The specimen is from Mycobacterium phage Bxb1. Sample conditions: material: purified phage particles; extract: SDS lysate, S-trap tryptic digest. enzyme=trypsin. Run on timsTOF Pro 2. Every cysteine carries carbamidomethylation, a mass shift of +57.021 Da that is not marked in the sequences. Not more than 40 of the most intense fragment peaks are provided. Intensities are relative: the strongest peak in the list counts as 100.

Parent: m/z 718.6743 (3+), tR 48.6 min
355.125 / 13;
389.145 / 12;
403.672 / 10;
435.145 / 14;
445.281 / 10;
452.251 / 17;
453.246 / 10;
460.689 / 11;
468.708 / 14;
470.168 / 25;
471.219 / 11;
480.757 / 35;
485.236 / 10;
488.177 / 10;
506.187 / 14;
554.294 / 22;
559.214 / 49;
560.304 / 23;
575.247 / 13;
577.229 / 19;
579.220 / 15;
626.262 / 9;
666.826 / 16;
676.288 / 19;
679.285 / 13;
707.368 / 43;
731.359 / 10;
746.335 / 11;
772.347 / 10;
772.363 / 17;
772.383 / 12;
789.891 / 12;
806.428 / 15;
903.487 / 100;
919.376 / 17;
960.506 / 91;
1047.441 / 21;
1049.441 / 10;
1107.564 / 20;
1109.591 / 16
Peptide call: ESMSAAVENQFGPVFDQLGK
Probability: 0.99
Other candidates: none close
PTMs: none
Formula: C94H144N24O32S
Organism: Mycobacterium phage
Residues the ladder does not order: E1-S4, E8-N9, Q17-K20
What each peak is:
445.281 → y4
560.304 → y5
707.368 → y6
806.428 → y7
903.487 → y8
452.251 → y8++
960.506 → y9
480.757 → y9++
1107.564 → y10
554.294 → y10++
435.145 → b4
506.187 → b5
577.229 → b6
676.288 → b7
919.376 → b9
1047.441 → b10
666.826 → y12-NH3++
731.359 → y13-NH3++
488.177 → b5-H2O
559.214 → b6-H2O
471.219 → VENQ internal